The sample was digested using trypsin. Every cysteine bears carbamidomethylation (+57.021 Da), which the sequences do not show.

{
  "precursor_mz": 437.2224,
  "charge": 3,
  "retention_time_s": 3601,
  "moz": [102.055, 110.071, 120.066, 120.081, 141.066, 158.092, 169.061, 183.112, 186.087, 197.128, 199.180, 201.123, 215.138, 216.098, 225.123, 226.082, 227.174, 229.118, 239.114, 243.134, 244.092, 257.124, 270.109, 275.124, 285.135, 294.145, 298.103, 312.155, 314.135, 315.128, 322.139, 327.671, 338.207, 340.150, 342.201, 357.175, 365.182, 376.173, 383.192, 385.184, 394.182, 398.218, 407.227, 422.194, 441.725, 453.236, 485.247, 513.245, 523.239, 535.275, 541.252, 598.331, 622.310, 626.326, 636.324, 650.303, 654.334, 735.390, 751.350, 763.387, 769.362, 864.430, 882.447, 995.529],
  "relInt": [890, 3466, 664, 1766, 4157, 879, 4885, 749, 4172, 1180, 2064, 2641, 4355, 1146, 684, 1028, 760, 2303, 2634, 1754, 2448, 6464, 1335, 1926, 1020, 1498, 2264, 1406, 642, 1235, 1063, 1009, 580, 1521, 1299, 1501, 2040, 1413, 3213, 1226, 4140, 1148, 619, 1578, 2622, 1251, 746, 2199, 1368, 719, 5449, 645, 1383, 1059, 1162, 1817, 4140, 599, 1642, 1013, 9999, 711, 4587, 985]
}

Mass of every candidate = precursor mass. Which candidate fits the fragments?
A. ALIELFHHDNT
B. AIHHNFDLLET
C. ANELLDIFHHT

C, namely ANELLDIFHHT. Ion types: b and y; matched: 1 for A, 1 for B and 13 for C.

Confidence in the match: confident, 99%
Fragment assignments:
102.055  y1-H2O
110.071  immonium H
120.066  y1
120.081  immonium F
158.092  a2
169.061  b2-NH3
186.087  b2
199.180  internal LL-CO
201.123  internal LD-CO
215.138  internal EL-CO
216.098  internal NE-CO
225.123  internal EL-H2O
226.082  internal NE-H2O
227.174  internal LL
229.118  internal LD
239.114  y2-H2O
243.134  internal EL
244.092  internal NE
257.124  y2
275.124  internal HH
285.135  internal FH
298.103  b3-NH3
315.128  b3
327.671  y5++
342.201  internal LLD
357.175  internal NEL
376.173  y3-H2O
385.184  y6++
394.182  y3
398.218  internal IFH
422.194  internal FHH
441.725  y7++
513.245  internal DIFH
523.239  y4-H2O
535.275  internal IFHH
541.252  y4
636.324  y5-H2O
654.334  y5
751.350  y6-H2O
769.362  y6
864.430  y7-H2O
882.447  y7
995.529  y8